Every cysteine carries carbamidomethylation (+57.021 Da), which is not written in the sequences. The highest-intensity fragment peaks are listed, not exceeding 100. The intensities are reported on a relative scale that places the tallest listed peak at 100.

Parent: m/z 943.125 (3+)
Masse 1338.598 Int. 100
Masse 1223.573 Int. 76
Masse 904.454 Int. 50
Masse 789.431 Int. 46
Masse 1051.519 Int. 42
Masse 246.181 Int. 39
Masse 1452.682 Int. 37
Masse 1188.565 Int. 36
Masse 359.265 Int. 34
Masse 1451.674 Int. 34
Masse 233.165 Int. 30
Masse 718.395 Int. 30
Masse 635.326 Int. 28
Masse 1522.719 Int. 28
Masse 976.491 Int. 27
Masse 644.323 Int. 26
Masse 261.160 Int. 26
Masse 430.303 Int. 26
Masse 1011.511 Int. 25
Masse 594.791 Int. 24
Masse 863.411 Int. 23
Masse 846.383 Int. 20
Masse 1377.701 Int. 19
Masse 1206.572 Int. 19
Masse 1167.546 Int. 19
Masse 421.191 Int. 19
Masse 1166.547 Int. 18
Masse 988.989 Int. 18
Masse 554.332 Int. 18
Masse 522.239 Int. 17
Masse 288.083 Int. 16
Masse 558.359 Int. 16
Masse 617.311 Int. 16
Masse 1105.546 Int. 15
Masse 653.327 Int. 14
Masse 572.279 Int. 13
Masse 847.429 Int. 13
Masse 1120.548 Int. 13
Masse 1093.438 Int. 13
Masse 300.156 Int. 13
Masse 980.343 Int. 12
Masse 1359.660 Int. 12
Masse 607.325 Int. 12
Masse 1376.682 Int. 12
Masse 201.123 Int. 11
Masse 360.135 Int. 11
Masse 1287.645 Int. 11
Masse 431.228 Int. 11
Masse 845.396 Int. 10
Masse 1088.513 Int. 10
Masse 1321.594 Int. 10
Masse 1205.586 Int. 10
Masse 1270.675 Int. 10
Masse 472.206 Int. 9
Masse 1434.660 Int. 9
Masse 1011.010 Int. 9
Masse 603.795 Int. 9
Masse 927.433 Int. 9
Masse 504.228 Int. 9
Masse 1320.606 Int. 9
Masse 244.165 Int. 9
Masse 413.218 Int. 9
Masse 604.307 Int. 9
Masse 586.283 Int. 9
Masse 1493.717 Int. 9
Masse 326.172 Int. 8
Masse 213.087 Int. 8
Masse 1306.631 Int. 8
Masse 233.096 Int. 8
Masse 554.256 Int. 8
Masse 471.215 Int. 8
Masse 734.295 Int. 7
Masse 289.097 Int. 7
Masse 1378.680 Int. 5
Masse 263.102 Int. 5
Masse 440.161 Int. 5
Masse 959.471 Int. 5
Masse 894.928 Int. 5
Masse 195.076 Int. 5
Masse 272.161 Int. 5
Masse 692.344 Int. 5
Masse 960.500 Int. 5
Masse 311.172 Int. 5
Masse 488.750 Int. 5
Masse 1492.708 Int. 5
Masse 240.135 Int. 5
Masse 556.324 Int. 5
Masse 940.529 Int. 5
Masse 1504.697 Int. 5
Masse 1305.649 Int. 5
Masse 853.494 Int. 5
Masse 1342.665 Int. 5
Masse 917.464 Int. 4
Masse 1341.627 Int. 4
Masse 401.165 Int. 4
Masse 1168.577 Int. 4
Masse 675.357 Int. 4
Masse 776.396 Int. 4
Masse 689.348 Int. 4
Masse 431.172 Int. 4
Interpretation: LFCTLGGNIETVAIDGDFDACQALVK (confident, 99%)
PTMs: only the fixed ones
Elemental formula: C123H195N31O41S2
Monoisotopic mass: 2826.3568 Da
Backbone bonds with an ion: 22 of 25
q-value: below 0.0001
Protein: Threonine synthase (thrC, P00934)
Residues whose order the peaks leave open: L1-F2, G7-N8, V25-K26
Fragment ions: 201.123: int(TV); 233.165: a2; 246.181: y2; 261.160: b2; 263.102: int(DF); 272.161: int(TLG); 288.083: int(DGD); 289.097: int(CQ); 300.156: int(AID); 359.265: y3; 360.135: int(ACQ); 401.165: int(IDGD); 421.191: b3; 430.303: y4; 431.172: int(ACQA); 504.228: b4-H2O; 522.239: b4; 558.359: y5; 607.325: a5; 617.311: b5-H2O; 635.326: b5; 692.344: b6; 718.395: y6; 789.431: y7; 845.396: b8-H2O; 846.383: b8-NH3; 863.411: b8; 904.454: y8; 959.471: b9-NH3; 976.491: b9; 1051.519: y9; 1088.513: b10-NH3; 1105.546: b10; 1166.547: y10; 1167.546: y10+i; 1188.565: b11-H2O; 1206.572: b11; 1223.573: y11; 1287.645: b12-H2O; 1305.649: b12; 1320.606: y12-H2O; 1338.598: y12; 1359.660: b13-NH3; 1376.682: b13; 1434.660: y13-NH3; 1451.674: y13; 1452.682: y13+i; 1504.697: y14-H2O; 1522.719: y14

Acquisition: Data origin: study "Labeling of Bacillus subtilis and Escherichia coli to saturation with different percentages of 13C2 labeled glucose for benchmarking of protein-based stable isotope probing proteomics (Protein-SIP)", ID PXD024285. Species listed for the study: Escherichia coli and Bacillus subtilis subsp. subtilis 6051-HGW. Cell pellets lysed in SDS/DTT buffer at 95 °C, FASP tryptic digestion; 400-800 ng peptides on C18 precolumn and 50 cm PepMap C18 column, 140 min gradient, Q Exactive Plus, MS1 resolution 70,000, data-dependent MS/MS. Experimental condition: strain: K12; material: cells; medium: M9 minimal medium with glucose; treatment: glucose-2-13C labeling; dose: 0% 13C2 glucose (natural abundance). The peptides come from proteins digested with trypsin. Measured on Q Exactive Plus (HCD).